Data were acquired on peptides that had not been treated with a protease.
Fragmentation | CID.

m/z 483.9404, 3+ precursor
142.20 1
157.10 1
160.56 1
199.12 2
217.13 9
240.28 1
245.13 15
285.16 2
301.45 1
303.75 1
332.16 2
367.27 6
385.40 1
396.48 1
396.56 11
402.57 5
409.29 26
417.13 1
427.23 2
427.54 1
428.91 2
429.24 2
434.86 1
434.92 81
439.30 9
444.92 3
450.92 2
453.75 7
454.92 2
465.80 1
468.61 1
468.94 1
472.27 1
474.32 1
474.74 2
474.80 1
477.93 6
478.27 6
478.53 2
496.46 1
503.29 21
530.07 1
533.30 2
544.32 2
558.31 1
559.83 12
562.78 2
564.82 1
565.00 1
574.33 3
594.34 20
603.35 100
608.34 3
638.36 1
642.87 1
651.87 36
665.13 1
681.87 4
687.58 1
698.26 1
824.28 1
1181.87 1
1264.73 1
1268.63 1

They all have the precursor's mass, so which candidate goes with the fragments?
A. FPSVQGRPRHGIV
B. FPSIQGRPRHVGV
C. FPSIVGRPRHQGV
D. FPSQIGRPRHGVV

C, i.e. FPSIVGRPRHQGV. The matched b and y ions number 5 for A, 7 for B, 10 for C and 5 for D.

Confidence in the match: near certain
Peaks accounted for: {"603.35": "y11^2+", "434.92": "y12^3+", "651.87": "y12^2+", "503.29": "y9^2+", "594.34": "y11-18^2+", "245.13": "b2", "559.83": "y10^2+", "217.13": "a2", "453.75": "y8^2+", "478.27": "prec-17^3+", "477.93": "prec-18^3+", "402.57": "y11^3+", "574.33": "b10^2+", "332.16": "b3", "427.23": "b4-18", "544.32": "b5", "285.16": "y3-18", "638.36": "b11^2+", "642.87": "y12-18^2+", "157.10": "y2-18"}